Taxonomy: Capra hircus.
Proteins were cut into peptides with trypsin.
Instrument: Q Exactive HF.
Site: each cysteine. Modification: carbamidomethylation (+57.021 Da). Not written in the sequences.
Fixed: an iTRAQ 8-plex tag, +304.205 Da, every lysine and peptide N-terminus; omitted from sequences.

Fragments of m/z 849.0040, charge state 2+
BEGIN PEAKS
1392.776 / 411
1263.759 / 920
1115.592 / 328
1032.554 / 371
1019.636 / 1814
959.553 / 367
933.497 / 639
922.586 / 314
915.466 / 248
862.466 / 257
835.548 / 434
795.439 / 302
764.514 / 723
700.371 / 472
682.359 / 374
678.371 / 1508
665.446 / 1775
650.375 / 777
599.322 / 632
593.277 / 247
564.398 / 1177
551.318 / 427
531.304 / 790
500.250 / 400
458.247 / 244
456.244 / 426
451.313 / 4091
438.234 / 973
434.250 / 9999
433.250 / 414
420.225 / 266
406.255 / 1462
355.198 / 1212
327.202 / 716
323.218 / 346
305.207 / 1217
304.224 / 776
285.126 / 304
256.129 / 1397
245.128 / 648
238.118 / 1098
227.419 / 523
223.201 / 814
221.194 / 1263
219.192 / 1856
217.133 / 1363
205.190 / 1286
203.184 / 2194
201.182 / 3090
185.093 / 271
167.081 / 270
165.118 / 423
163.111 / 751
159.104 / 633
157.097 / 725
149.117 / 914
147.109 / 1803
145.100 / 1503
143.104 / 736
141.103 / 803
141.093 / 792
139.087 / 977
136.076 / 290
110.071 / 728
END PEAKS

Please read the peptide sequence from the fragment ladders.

Since the precursor at m/z 849.0040 has charge 2+, its neutral mass is 1695.993 Da.

Stepping through the y ions from the C-terminus, beginning from water plus a proton (19.018):
y1 451.313: +432.295 = K(+304.21)
y2 564.398: +113.085 = L/I
y3 665.446: +101.048 = T
y4 764.514: +99.068 = V
y5 835.548: +71.034 = A
y6 922.586: +87.038 = S
y7 1019.636: +97.050 = P
y9 1263.759: +244.123 = a mass that would fit F + P, or L/I + M
Difference between MH+ and the last y ion: 433.24 = E with the terminal +304.21

b series, read from the N-terminus, beginning at a proton (1.007):
b1 434.250: +433.243 = E with the terminal +304.21
b2 531.304: +97.054 = P
b3 678.371: +147.067 = F
b5 862.466: +184.095 = a mass that would fit P + S
b6 933.497: +71.031 = A
b7 1032.554: +99.057 = V
Last b ion to MH+ minus water: 646.44 = residues left unassigned

This spectrum was matched to EPFPSAVTIK, which has a computed mass of 1696.002 Da. The masses do not tell L from I, so that choice is not read from the ladders.

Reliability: 99%
Fragment annotation: int PS-CO 157.097; int PS-H2O 167.081; int PS 185.093; int PF-CO 217.133; int PSA-H2O 238.118; int PF 245.128; int PSA 256.129; int PSAV 355.198; a1 406.255; b1 434.250; y1 451.313; int PSAVT 456.244; int PFPSA 500.250; b2 531.304; y2 564.398; a3 650.375; y3 665.446; b3 678.371; y4 764.514; y5 835.548; b5 862.466; b6-H2O 915.466; y6 922.586; b6 933.497; y7 1019.636; b7 1032.554; b8-H2O 1115.592; y9 1263.759